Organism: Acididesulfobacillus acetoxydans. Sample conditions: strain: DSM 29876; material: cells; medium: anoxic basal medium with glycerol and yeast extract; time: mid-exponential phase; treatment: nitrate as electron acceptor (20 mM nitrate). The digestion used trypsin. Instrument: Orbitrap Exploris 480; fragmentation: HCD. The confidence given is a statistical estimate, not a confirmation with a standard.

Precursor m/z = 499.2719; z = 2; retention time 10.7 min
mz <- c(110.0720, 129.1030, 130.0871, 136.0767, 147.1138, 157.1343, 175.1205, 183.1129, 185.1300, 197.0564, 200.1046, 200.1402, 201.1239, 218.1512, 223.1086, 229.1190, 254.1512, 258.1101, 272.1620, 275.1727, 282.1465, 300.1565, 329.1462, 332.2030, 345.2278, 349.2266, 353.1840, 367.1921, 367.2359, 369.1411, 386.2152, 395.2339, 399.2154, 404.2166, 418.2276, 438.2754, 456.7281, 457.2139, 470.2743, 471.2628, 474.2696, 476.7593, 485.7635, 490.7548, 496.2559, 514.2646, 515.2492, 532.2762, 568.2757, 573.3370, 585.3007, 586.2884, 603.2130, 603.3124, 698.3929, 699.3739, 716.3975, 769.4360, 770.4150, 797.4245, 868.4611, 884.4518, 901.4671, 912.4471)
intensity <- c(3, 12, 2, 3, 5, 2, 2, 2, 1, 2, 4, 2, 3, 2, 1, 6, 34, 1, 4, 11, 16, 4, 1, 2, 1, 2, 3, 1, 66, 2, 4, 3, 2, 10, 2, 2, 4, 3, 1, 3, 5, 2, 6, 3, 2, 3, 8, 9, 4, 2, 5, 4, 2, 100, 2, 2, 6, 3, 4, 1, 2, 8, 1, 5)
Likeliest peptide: LD[Dehydrated]ALAQEGAK, 35%
Neutral mass: 996.529 Da
Fragment matches: y1-H2O+ (129.10), y1-NH3+ (130.09), y1+ (147.11), int AL-CO (157.13), a2+ (183.11), int AL (185.13), int AQ (200.10), y2-H2O+ (200.14), y2-NH3+ (201.12), y2+ (218.15), a3+ (254.15), int QE (258.11), y3+ (275.17), b3+ (282.15), int AQE (329.15), int D[Dehydrated]ALA (353.18), a4+ (367.24), b4+ (395.23), y4+ (404.22), precursor-NH3++ (490.75), y5-H2O+ (514.26), y5-NH3+ (515.25), y5+ (532.28), y6-H2O+ (585.30), y6-NH3+ (586.29), y6+ (603.31), y7-H2O+ (698.39), y7-NH3+ (699.37), y7+ (716.40), y8-NH3+ (770.42), y9+ (884.45)